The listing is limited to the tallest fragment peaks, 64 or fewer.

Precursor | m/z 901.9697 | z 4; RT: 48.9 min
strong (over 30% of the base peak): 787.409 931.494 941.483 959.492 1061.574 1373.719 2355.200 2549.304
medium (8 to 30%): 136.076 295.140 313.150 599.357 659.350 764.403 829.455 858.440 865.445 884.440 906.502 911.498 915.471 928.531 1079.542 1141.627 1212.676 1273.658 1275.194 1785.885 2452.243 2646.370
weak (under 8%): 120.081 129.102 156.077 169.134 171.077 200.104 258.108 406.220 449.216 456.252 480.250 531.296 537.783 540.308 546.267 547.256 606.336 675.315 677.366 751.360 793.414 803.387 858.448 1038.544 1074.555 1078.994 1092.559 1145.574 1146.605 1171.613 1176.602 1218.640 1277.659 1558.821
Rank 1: RYEPIQATPPPPPLPSQYAQPSQPVTSASLHIH
Match probability: 0.99
Modifications: none
Calculated mass: 3603.8474 Da
Precursor mass error: +0.6 ppm
Share of listed intensity explained: 67%
Backbone bonds with an ion: 17 of 32
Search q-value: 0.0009
Taxon: Homo sapiens
Precursor neutral mass: 3603.850 Da
Annotated peaks:
y1 156.077
y3 406.220
y3^3 136.076
y5 606.336
y6 677.366
y7 764.403
y8 865.445
y10 1061.574
y10^2 531.296
y13 1373.719
y22 2355.200
y23 2452.243
y24 2549.304
y25 2646.370
b3 449.216
b4 546.267
b5 659.350
b6 787.409
b7 858.448
b8 959.492
b8^2 480.250
y11-18 1171.613
b8-18 941.483
b9-18 1038.544
a8 931.494
QA internal 200.104
PSQ-18 internal 295.140
PSQ internal 313.150
PPPPPL internal 599.357

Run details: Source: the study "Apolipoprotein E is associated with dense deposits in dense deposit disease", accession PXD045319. Sample origin: Homo sapiens. The sample: material: laser-microdissected glomeruli (FFPE kidney biopsy). Proteins were proteolysed with trypsin.